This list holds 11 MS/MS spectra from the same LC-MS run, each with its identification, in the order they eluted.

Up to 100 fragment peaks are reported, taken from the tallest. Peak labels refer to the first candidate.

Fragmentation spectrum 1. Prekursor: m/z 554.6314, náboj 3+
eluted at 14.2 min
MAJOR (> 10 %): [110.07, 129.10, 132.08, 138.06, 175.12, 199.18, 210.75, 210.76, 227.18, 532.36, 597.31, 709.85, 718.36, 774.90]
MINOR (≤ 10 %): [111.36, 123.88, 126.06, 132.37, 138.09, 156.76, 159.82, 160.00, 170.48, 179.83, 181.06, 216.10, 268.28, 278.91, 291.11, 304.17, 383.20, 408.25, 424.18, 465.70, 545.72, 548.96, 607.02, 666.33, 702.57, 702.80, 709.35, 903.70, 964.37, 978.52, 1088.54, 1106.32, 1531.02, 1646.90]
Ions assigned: y1 (175.12) | a2 (199.18) | int. QS (216.10) | b2 (227.18) | y4 (532.36) | precursor-NH3³⁺ (548.96) | y10²⁺ (597.31) | y12-H2O²⁺ (709.35) | y12-NH3²⁺ (709.85) | y12²⁺ (718.36) | y13²⁺ (774.90) | y8 (978.52)
Possible sequences:
- LLNQSQTETDKTKR (90%)
Theoretical neutral mass: 1660.8744 Da
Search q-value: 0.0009
Protein: Oligopeptide-binding protein OppA (oppA, P24141)
Protein positions: 480-493

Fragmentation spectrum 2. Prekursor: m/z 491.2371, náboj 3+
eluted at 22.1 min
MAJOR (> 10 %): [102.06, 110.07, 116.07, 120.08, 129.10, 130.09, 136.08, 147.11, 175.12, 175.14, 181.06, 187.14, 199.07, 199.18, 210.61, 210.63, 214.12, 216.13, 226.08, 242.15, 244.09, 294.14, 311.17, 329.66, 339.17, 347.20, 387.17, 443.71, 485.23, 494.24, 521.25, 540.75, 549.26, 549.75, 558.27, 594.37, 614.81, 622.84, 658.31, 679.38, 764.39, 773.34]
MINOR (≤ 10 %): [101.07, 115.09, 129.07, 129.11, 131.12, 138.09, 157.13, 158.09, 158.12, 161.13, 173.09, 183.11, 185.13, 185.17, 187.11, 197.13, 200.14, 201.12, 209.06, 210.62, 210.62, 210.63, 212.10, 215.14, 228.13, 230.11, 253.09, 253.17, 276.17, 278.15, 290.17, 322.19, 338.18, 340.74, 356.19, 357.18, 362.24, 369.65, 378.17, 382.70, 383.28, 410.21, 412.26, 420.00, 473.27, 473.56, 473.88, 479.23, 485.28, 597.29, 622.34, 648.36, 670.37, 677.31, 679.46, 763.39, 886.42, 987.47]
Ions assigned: imm. Q (101.07) | a1 (102.06) | imm. H (110.07) | y1-NH3 (158.09) | int. AT (173.09) | y1 (175.12) | int. TI-CO (187.14) | int. TI-H2O (197.13) | int. NL-CO (200.14) | int. QT-H2O (212.10) | int. TI (215.14) | b2-H2O (226.08) | int. NL (228.13) | int. QT (230.11) | int. LQ (242.15) | b2 (244.09) | int. DH (253.09) | y2 (276.17) | y5²⁺ (329.66) | b3-H2O (339.17) | y3 (347.20) | int. NLQ (356.19) | b3 (357.18) | y6-H2O²⁺ (378.17) | y6²⁺ (387.17) | y10³⁺ (410.21) | y7²⁺ (443.71) | b4 (485.23) | y8²⁺ (494.24) | y4 (521.25) | y9-H2O²⁺ (549.26) | y9-NH3²⁺ (549.75) | y9²⁺ (558.27) | y10²⁺ (614.81) | y5 (658.31) | y6 (773.34) | y7 (886.42) | y8 (987.47)
Possible sequences:
- ENLQTIDHC[+71.0371]ATR (90%)
Protein: PTS system N-acetylglucosamine-specific EIICB component (nagP, O34521)
Protein positions: 389-400

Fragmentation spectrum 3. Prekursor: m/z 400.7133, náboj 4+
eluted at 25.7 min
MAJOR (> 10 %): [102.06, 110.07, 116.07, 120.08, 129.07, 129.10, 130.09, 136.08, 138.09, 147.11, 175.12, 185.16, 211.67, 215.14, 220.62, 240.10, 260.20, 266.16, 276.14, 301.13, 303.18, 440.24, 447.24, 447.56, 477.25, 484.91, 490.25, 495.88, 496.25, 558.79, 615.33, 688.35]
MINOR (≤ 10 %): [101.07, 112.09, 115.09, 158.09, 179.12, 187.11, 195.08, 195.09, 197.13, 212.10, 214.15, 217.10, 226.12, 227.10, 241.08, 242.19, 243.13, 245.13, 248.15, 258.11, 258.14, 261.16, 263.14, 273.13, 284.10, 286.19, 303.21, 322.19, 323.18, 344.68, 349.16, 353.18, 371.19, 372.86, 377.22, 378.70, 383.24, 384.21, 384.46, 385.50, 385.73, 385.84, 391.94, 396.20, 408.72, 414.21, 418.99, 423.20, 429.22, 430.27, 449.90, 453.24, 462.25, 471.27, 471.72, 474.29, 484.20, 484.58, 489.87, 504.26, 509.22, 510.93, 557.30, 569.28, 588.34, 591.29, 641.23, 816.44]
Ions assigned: imm. Q (101.07) | imm. E (102.06) | imm. H (110.07) | imm. R-NH3 (112.09) | imm. Y (136.08) | y1-NH3 (158.09) | y1 (175.12) | a2 (215.14) | b2 (243.13) | y5²⁺ (344.68) | y2 (349.16) | b3-H2O (353.18) | b3 (371.19) | y8³⁺ (372.86) | y6²⁺ (408.72) | int. LYH (414.21) | int. YHK (429.22) | y10³⁺ (453.24) | y3 (462.25) | y7²⁺ (477.25) | y11³⁺ (496.25) | y8²⁺ (558.79) | y4 (591.29) | y9²⁺ (615.33) | y5 (688.35) | y6 (816.44)
Possible sequences:
- IEQLYHKPELC[+71.0371]R (90%)
Protein: Putative glycosyltransferase EpsD (epsD, P71053)
Protein positions: 331-342

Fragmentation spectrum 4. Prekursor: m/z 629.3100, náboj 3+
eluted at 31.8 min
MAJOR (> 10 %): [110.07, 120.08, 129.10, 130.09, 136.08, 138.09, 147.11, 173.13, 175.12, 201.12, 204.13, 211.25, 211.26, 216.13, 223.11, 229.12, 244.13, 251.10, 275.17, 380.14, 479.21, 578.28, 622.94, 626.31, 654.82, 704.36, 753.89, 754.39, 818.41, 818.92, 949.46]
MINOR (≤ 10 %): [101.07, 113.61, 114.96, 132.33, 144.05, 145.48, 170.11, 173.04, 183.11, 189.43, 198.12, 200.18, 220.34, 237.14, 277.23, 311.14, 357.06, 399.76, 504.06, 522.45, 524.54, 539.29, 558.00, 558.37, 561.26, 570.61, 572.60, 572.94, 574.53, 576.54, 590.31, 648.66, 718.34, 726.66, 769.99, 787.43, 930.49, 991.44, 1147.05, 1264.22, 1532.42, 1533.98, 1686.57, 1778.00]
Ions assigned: y1-H2O (129.10) | y1-NH3 (130.09) | imm. Y (136.08) | y3²⁺ (138.09) | y1 (147.11) | int. SK-H2O (198.12) | int. EV-CO (201.12) | y2 (204.13) | int. SK (216.13) | a2 (223.11) | int. EV (229.12) | int. VGS (244.13) | b2 (251.10) | y3 (275.17) | b3 (380.14) | b4 (479.21) | y10²⁺ (539.29) | b5 (578.28) | y12²⁺ (626.31) | y13²⁺ (654.82) | y14²⁺ (704.36) | y15²⁺ (753.89) | y15²⁺+i (754.39) | y16²⁺ (818.41) | y16²⁺+i (818.92) | y9 (949.46)
Possible sequences:
- SYEVVGSSKPYGEEVAGK (99%)
Theoretical neutral mass: 1884.9105 Da
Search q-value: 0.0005
Protein: Sensor histidine kinase WalK (walK, Q45614)
Protein positions: 99-116

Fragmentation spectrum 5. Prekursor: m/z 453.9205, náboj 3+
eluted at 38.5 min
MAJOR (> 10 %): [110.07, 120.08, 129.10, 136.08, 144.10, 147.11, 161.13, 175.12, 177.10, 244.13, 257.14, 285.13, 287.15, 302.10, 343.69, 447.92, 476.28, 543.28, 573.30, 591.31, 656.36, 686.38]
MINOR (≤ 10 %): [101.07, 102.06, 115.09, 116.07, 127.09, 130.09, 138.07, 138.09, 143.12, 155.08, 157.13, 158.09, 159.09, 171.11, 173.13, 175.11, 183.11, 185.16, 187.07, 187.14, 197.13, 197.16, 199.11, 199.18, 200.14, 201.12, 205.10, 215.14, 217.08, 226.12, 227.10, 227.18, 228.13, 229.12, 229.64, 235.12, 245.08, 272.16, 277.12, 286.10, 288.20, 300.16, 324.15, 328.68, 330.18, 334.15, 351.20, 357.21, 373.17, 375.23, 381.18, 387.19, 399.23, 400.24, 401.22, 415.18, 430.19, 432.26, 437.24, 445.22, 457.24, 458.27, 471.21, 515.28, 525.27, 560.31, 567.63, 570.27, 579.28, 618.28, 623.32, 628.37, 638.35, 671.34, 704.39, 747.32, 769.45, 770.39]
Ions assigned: imm. E (102.06) | int. GL-CO (143.12) | y1-NH3 (158.09) | int. GL (171.11) | int. SI-CO (173.13) | y1 (175.12) | int. SI-H2O (183.11) | int. EG (187.07) | int. LL-CO (199.18) | int. SI (201.12) | int. DT (217.08) | b2-H2O (226.12) | b2-NH3 (227.10) | int. LL (227.18) | int. LD (229.12) | y4-H2O²⁺ (229.64) | b2 (244.13) | int. DE (245.08) | y5-H2O²⁺ (287.15) | y2 (288.20) | int. EGL (300.16) | int. DEG (302.10) | b6²⁺ (328.68) | y6-H2O²⁺ (343.69) | b3 (373.17) | y3 (375.23) | y7-H2O²⁺ (400.24) | int. DEGL (415.18) | b4 (430.19) | precursor-H2O³⁺ (447.92) | y4-H2O (458.27) | y4 (476.28) | a5 (515.28) | b5-H2O (525.27) | b5 (543.28) | y5-H2O (573.30) | y5 (591.31) | a6 (628.37) | b6-H2O (638.35) | b6 (656.36) | y6-H2O (686.38) | y6 (704.39) | b7 (769.45)
Possible sequences:
- KDEGLLLDTSIR (99%)
Theoretical neutral mass: 1358.7405 Da
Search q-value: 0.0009
Protein: Ribose import ATP-binding protein RbsA (rbsA, P36947)
Protein positions: 336-347

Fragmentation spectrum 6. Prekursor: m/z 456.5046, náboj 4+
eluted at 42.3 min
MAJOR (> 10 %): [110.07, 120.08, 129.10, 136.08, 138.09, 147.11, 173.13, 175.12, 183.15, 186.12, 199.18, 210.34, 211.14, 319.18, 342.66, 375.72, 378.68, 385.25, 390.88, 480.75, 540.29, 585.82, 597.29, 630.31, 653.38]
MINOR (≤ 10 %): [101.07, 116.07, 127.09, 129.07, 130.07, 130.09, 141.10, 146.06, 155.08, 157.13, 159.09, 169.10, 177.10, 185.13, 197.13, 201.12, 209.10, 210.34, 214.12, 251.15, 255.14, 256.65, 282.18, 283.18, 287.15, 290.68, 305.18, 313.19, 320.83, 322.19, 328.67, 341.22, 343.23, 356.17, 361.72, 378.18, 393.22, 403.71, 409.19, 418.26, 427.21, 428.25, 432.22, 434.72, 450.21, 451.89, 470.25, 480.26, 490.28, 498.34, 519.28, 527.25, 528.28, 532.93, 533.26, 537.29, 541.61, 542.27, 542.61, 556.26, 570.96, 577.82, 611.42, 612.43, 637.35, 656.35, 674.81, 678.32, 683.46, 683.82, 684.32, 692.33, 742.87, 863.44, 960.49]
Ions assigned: imm. H (110.07) | imm. F (120.08) | y1-H2O (129.10) | y1-NH3 (130.09) | y1 (147.11) | a2 (157.13) | imm. W (159.09) | b2 (185.13) | int. PGK (283.18) | y9³⁺ (320.83) | b3 (322.19) | int. HAF (356.17) | b7²⁺ (375.72) | y11³⁺ (390.88) | b4 (393.22) | y7²⁺ (403.71) | int. AHAF (427.21) | y8²⁺ (432.22) | y9²⁺ (480.75) | y10-H2O²⁺ (528.28) | y10²⁺ (537.29) | b5 (540.29) | y11²⁺ (585.82) | b6 (653.38) | y6 (678.32) | y8 (863.44) | y9 (960.49)
Possible sequences:
- IAHAFLPIPGKGSSNWK (99%)
Theoretical neutral mass: 1821.9890 Da
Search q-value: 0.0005
Protein: Glycerol uptake facilitator protein (glpF, P18156)
Protein positions: 194-210
Probably co-isolated: DRHFQAILPLR, 3+, precursor 455.93. Ions: y1 (175.12) | y3 (385.25) | b3 (409.19) | y4 (498.34) | b4 (556.26) | y5 (611.42) | b5 (684.32)

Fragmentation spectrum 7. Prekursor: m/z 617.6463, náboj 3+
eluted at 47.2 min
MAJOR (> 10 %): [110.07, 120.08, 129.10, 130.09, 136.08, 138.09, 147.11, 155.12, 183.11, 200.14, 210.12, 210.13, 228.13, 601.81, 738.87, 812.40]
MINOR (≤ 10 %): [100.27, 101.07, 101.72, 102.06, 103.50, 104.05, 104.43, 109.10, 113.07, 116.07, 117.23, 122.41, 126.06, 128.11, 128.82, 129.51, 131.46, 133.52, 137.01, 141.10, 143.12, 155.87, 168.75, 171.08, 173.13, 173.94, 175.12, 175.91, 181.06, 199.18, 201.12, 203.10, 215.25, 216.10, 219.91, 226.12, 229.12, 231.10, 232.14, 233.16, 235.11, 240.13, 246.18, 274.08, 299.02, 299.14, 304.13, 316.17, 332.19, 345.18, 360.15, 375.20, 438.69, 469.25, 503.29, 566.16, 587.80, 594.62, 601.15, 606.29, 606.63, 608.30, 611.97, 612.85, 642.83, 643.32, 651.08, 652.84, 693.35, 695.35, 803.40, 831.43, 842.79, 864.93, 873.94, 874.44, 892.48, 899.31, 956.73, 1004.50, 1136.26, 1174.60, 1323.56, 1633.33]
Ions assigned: imm. Q (101.07) | imm. E (102.06) | imm. M (104.05) | imm. H (110.07) | imm. F (120.08) | y1-H2O (129.10) | y1-NH3 (130.09) | y1 (147.11) | a2 (200.14) | y2-NH3 (201.12) | b2-H2O (210.12) | int. SQ (216.10) | b2 (228.13) | int. FS (235.11) | y3 (332.19) | int. SSQG (360.15) | b3 (375.20) | y4 (469.25) | y10²⁺ (587.80) | precursor-NH3³⁺ (611.97) | y11-H2O²⁺ (642.83) | y11-NH3²⁺ (643.32) | y12²⁺ (695.35) | y13²⁺ (738.87) | y14-H2O²⁺ (803.40) | y14²⁺ (812.40) | y8 (1004.50) | y10 (1174.60)
Possible sequences:
- NLFSSQGIMEKFHNAK (99%)
Theoretical neutral mass: 1849.9145 Da
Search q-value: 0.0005
Protein: Small ribosomal subunit protein bS16 (rpsP, P21474)
Protein positions: 72-87

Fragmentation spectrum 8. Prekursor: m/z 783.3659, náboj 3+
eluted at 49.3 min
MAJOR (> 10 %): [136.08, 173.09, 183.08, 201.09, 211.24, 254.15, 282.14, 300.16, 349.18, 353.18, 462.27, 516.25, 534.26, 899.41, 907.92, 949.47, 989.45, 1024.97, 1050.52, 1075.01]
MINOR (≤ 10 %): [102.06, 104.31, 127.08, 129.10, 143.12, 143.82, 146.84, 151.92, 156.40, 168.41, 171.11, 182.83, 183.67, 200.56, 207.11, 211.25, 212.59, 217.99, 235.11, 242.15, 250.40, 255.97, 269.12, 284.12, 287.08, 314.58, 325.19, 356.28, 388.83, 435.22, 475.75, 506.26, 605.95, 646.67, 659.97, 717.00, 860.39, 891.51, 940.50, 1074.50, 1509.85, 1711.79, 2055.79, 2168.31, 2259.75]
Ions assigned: a1 (102.06) | imm. Y (136.08) | int. AV-CO (143.12) | int. AV (171.11) | a2 (173.09) | b2-H2O (183.08) | b2 (201.09) | int. AY-CO (207.11) | int. AY (235.11) | int. AVA (242.15) | b3-H2O (282.14) | int. PGE (284.12) | b3 (300.16) | y3 (349.18) | b4-H2O (353.18) | y4 (462.27) | a5 (506.26) | b5-H2O (516.25) | b5 (534.26) | y17-NH3²⁺ (899.41) | y17²⁺ (907.92) | y9 (949.47) | y18²⁺ (989.45) | y19²⁺ (1024.97) | y10 (1050.52) | y20²⁺ (1074.50) | y20²⁺+i (1075.01)
Possible sequences:
- EAVAYPGESEHQTGLAMDISSR (90%)
Theoretical neutral mass: 2347.0750 Da
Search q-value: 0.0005
Protein: Putative carboxypeptidase YodJ (yodJ, O34866)
Protein positions: 175-196

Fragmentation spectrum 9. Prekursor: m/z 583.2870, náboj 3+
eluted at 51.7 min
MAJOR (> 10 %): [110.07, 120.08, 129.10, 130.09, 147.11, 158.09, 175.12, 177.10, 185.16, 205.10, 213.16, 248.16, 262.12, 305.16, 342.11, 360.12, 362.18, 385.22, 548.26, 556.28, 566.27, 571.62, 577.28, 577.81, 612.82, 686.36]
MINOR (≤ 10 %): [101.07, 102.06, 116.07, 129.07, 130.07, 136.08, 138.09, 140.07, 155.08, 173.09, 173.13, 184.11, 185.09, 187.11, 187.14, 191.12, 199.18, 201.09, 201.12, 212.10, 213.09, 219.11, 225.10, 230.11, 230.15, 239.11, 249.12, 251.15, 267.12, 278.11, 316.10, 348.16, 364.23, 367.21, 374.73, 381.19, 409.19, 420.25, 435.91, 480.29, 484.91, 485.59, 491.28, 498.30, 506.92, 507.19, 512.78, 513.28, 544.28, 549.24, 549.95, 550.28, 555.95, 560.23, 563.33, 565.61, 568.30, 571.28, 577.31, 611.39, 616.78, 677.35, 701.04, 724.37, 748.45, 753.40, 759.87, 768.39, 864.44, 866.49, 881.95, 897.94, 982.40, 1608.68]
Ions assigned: a1 (101.07) | imm. E (102.06) | imm. H (110.07) | y2-NH3²⁺ (116.07) | imm. F (120.08) | y1-H2O (129.10) | y1-NH3 (130.09) | y1 (147.11) | int. AE-CO (173.09) | y3-H2O²⁺ (184.11) | int. FA-CO (191.12) | int. AE (201.09) | b2-H2O (212.10) | b2-NH3 (213.09) | int. FA (219.11) | b2 (230.11) | y2-H2O (230.15) | int. HT (239.11) | y2 (248.16) | int. HL (251.15) | int. FAE (348.16) | b3-NH3 (360.12) | int. HLI (364.23) | y3-H2O (367.21) | y6²⁺ (374.73) | y3 (385.22) | y4-H2O (480.29) | y4 (498.30) | y12³⁺ (506.92) | b4-NH3 (507.19) | y8²⁺ (512.78) | y8²⁺+i (513.28) | b9-H2O²⁺ (560.23) | y9-H2O²⁺ (568.30) | precursor-H2O³⁺ (577.28) | y9²⁺ (577.31) | y5 (611.39) | y10²⁺ (612.82) | b10-H2O²⁺ (616.78) | y11-H2O²⁺ (677.35) | y11²⁺ (686.36) | y6 (748.45) | y12²⁺ (759.87) | b8-H2O (982.40)
Possible sequences:
- QTM(+15.99)FAEFEHLIHTK (99%)
Theoretical neutral mass: 1746.8399 Da
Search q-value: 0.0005
Protein: Oligopeptidase PepF (pepF, O31605)
Protein positions: 526-539

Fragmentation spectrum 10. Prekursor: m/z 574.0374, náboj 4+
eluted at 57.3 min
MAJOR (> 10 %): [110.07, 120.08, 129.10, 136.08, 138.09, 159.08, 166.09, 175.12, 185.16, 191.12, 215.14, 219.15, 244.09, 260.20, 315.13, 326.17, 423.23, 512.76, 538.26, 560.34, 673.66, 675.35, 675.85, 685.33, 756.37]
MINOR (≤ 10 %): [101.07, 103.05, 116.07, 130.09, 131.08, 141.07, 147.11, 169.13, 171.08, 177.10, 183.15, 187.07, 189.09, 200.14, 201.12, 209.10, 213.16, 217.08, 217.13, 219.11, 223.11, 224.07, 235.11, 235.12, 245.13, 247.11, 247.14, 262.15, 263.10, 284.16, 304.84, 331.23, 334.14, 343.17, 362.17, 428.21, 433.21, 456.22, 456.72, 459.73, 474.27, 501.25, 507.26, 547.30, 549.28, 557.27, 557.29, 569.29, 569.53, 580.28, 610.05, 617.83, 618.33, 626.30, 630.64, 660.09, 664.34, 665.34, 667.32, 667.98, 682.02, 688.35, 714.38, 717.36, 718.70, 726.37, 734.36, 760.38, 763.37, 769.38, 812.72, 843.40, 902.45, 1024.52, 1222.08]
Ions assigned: imm. Q (101.07) | imm. H (110.07) | imm. F (120.08) | imm. Y (136.08) | a2 (159.08) | y1 (175.12) | b2 (187.07) | int. PLD (326.17) | int. AFD (334.14) | y5²⁺ (343.17) | y3 (423.23) | b8²⁺ (456.22) | b8²⁺+i (456.72) | b9²⁺ (512.76) | y4 (538.26) | int. PHQAL (547.30) | b5-H2O (557.27) | precursor-H2O⁴⁺ (569.53) | b11²⁺ (617.83) | y11-H2O²⁺ (626.30) | y5-H2O (667.32) | b12²⁺ (675.35) | b12²⁺+i (675.85) | y5 (685.33) | y6 (756.37) | b14-H2O²⁺ (760.38) | b14²⁺ (769.38) | y7 (843.40) | b9 (1024.52)
Possible sequences:
- GEYKPHQALPLDTSAFDTFR (99%)
Theoretical neutral mass: 2292.1175 Da
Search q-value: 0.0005
Protein: Penicillin-binding protein 2A (pbpA, P54488)
Protein positions: 466-485

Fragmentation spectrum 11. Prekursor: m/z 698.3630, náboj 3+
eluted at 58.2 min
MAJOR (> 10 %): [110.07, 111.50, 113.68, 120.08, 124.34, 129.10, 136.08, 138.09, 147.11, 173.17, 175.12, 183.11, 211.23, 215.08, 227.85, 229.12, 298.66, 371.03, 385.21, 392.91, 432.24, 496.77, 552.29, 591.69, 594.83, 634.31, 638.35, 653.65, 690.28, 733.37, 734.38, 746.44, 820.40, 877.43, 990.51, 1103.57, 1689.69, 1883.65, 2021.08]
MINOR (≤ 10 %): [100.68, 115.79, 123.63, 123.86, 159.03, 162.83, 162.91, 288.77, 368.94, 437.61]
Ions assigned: y1-H2O (129.10) | imm. Y (136.08) | y1 (147.11) | y4 (432.24) | b9²⁺ (552.29) | y6 (634.31) | y7 (733.37) | b6 (746.44) | y8 (820.40) | y9 (877.43) | y10 (990.51) | b9 (1103.57)
Possible sequences:
- IKDLYIDNQLGSVSDGLDK (90%)
Theoretical neutral mass: 2092.0688 Da
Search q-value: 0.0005
Protein: Putative membrane protein YdgH (ydgH, P96706)
Protein positions: 458-476

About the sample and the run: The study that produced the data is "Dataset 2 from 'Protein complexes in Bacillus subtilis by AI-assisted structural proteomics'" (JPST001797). The sample originates from Bacillus subtilis subsp. subtilis str. 168. Whole-cell crosslinking mass spectrometry maps protein-protein interactions in Bacillus subtilis. Cells were crosslinked in suspension with the cleavable crosslinker DSSO, lysed, and this dataset covers the cell debris (insoluble) proteome, digested, enriched and fractionated by strong cation exchange and peptide size exclusion chromatography. Interactions were used to validate AlphaFold-Multimer structural models. Experimental condition: strain: 168; material: cell debris (insoluble fraction); treatment: in-cell crosslinking with DSSO; fraction: SCX 14. Proteolysis: trypsin. What were the spectra measured on? Q Exactive HF.